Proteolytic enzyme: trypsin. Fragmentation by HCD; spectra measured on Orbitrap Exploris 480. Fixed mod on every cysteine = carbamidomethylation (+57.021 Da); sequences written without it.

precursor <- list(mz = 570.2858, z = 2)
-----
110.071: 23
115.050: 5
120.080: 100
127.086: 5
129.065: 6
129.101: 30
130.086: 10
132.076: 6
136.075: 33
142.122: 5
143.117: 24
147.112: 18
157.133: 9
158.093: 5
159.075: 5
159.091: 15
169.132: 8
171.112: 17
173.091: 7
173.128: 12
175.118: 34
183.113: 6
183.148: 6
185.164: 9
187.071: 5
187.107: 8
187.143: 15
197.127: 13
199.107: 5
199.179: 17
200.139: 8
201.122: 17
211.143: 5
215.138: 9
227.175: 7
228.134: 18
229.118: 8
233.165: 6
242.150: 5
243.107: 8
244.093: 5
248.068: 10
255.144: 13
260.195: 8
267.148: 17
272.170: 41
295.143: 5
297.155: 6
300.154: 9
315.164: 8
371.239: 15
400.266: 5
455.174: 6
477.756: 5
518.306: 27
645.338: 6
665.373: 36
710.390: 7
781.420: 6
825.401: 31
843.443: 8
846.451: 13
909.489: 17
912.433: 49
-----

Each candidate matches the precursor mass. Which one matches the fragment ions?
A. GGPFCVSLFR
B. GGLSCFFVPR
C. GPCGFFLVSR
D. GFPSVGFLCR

B fits best. b and y ion matches: 2 for A, 10 for B, 1 for C and 1 for D.

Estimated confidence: almost certain, 99%
What each peak is: 115.050 is b2 | 120.080 is immonium F | 143.117 is internal GL-CO | 158.093 is y1-NH3 | 169.132 is internal VP-CO | 171.112 is internal GL | 173.128 is internal LS-CO | 175.118 is y1 | 183.113 is internal LS-H2O | 197.127 is internal VP | 200.139 is a3 | 201.122 is internal LS | 228.134 is b3 | 248.068 is internal SC | 255.144 is y2-NH3 | 267.148 is internal FF-CO | 272.170 is y2 | 295.143 is internal FF | 297.155 is b4-H2O | 315.164 is b4 | 371.239 is y3 | 455.174 is internal CFF | 518.306 is y4 | 665.373 is y5 | 825.401 is y6 | 912.433 is y7